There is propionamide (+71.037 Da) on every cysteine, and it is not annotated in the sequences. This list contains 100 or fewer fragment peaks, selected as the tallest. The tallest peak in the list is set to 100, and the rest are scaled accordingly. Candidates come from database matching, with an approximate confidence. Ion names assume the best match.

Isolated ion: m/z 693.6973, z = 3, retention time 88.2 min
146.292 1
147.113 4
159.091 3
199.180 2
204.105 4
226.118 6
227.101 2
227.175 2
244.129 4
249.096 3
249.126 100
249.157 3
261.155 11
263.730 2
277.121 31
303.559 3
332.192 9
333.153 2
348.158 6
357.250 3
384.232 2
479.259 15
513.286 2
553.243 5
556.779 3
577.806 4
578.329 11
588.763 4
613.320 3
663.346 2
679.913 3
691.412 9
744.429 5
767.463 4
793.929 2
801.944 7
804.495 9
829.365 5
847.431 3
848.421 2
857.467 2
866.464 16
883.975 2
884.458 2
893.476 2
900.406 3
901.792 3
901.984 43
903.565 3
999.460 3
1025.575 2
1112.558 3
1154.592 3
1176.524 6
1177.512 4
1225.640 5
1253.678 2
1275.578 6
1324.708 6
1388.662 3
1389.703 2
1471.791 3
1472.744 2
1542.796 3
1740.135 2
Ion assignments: 147.113 y_1+ | 261.155 y_2+ | 332.192 y_3+ | 479.259 y_4+ | 578.329 y_5+ | 691.412 y_6+ | 804.495 y_7+ | 903.565 y_8+ | 679.913 y_12++ | 744.429 y_13++ | 801.944 y_14++ | 866.464 y_15++ | 901.984 y_16++ | 277.121 b_2+ | 348.158 b_3+ | 553.243 b_9++ | 1176.524 b_10+ | 588.763 b_10++ | 1275.578 b_11+ | 1388.662 b_12+ | 244.129 y_2-NH3+ | 857.467 y_15-H2O++ | 893.476 y_16-NH3++ | 249.126 a_2+ | 199.180 int LL-CO | 227.175 int LL | 333.153 int FAN
First choice: M[Dioxidation]LAEDELRDAVLLVFANK (85%)
PTMs: dioxidation on M1
Precursor error: -0.8 ppm
Bonds covered: 14 of 17
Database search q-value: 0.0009
Neutral mass: 2078.070 Da
Residues the ladder does not order: M1-L2, L7-D9

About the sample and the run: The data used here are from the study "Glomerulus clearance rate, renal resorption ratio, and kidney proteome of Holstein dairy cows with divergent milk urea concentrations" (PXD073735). The sample was prepared from Bos taurus. Sample conditions: strain: German Holstein; material: kidney cortex and medulla; medium: total mixed ration, 15% crude protein. Digestion was done with trypsin. The mass spectrometer used for acquisition was Q Exactive HF.